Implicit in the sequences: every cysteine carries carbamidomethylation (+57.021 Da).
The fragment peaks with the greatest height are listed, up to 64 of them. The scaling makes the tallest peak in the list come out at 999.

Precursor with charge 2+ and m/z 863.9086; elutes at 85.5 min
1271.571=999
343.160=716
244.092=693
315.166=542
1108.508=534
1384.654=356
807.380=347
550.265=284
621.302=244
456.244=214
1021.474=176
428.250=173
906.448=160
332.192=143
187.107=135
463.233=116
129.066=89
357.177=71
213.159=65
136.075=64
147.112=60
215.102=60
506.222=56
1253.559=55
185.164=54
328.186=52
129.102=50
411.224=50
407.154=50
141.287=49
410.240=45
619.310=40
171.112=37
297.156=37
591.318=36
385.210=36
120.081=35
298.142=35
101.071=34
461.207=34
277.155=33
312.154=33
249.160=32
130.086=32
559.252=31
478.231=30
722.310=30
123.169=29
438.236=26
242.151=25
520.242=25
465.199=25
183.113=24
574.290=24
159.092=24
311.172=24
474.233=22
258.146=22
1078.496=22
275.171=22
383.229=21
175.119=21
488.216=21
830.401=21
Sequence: GADVIYSDVWASMGQK (prob. 0.99)
Modifications: none | Elemental formula: C76H115N19O25S | Calculated mass: 1725.8032 Da | Error: -0.3 ppm | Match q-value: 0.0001 | Source protein: ornithine carbamoyltransferase (AXG93_2852s1150, A0A176WMB9) | Location: 303-318
Fragment matches: a2 at 101.071, b2 at 129.066, y1-H2O at 129.102, y1-NH3 at 130.086, Imm-Y at 136.075, y1 at 147.112, Imm-W at 159.092, VI-CO internal at 185.164, DV-CO internal at 187.107, VI internal at 213.159, DV internal at 215.102, b3 at 244.092, IY-CO internal at 249.160, y2-NH3 at 258.146, y2 at 275.171, IY internal at 277.155, y3-NH3 at 315.166, DVI internal at 328.186, y3 at 332.192, b4 at 343.160, a5 at 428.250, b5-H2O at 438.236, b5 at 456.244, y4 at 463.233, YSDV internal at 465.199, SDVW internal at 488.216, y5 at 550.265, b6 at 619.310, y6 at 621.302, y7 at 807.380, y8 at 906.448, y9 at 1021.474, y10 at 1108.508, y11-H2O at 1253.559, y11 at 1271.571, y12 at 1384.654

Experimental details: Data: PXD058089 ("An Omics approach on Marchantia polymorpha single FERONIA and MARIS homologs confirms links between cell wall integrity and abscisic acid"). The sample was sourced from Marchantia polymorpha. Sample details: run type: fraction series; material: thallus with rhizoids; pooled conditions: Tak-1, Tak-2, Mpfer-1, Mpmri-1; extract: strong cation exchange fractionation; fraction: SCX fraction 6. Digestion protease: trypsin. Mass spectrometer Q Exactive Plus, fragmentation HCD.